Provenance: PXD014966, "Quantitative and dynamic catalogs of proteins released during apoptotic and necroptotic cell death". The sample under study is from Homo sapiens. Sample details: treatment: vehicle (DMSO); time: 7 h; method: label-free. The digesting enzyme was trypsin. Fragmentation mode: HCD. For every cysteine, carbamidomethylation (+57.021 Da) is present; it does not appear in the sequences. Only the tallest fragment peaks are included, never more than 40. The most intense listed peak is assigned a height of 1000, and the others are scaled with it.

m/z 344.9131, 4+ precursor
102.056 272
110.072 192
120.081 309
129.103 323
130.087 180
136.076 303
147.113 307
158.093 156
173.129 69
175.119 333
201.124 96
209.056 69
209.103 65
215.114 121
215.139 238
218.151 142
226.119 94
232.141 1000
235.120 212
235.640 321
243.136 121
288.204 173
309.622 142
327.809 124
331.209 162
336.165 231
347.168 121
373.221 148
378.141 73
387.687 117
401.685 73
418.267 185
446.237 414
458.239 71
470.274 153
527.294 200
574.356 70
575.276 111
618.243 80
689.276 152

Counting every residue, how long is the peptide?
13 amino acid residues.

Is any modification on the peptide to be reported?
No, none to report.

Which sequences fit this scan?
* AGGHHNDLEDVGR, probability 99%

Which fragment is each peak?
m/z 175.119: y1
m/z 232.141: y2
m/z 331.209: y3
m/z 446.237: y4
m/z 575.276: y5
m/z 689.276: b7
m/z 401.685: b8^2
m/z 215.114: y2-NH3
m/z 158.093: a3
m/z 102.056: imm(E)
m/z 110.072: imm(H)